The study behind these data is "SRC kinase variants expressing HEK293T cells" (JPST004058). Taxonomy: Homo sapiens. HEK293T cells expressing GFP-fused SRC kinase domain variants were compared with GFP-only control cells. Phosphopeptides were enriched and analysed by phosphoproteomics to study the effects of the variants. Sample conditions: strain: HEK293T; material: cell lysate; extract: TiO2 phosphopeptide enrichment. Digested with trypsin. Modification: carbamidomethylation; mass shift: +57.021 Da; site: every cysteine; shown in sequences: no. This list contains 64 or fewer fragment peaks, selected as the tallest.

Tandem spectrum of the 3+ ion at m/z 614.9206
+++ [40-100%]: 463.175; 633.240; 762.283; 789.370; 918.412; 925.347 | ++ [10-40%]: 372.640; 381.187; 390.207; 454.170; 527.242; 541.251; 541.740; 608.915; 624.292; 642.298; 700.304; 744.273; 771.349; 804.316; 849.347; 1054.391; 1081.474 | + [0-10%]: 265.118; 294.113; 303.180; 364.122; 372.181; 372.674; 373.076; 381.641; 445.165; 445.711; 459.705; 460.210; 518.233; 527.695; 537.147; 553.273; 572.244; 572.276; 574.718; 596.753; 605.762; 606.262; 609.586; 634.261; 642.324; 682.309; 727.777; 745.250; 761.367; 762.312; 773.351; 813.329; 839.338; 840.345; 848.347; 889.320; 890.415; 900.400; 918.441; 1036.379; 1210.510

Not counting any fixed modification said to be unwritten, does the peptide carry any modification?
Yes. On the peptide: phosphorylation on Y11.

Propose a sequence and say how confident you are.
FAQHGTFEYEY[+79.9663]SQR - high

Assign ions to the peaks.
303.180 -> y2+; 372.640 -> y5-H2O++; 381.641 -> y5++; 390.207 -> y3+; 454.170 -> y6-H2O++; 459.705 -> b8++; 460.210 -> b8++ isotope; 463.175 -> y6++; 527.695 -> y7++; 541.251 -> b5+; 596.753 -> b10-H2O++; 605.762 -> b10++; 606.262 -> b10++ isotope; 608.915 -> precursor-H2O+++; 624.292 -> b6-H2O+; 633.240 -> y4+; 642.298 -> b6+; 744.273 -> y5-H2O+; 745.250 -> y5-NH3+; 762.283 -> y5+; 771.349 -> b7-H2O+; 789.370 -> b7+; 804.316 -> y12-NH3++; 839.338 -> y13-H2O++; 848.347 -> y13++; 890.415 -> a8+; 900.400 -> b8-H2O+; 918.412 -> b8+; 925.347 -> y6+; 1036.379 -> y7-H2O+; 1054.391 -> y7+; 1081.474 -> b9+; 1210.510 -> b10+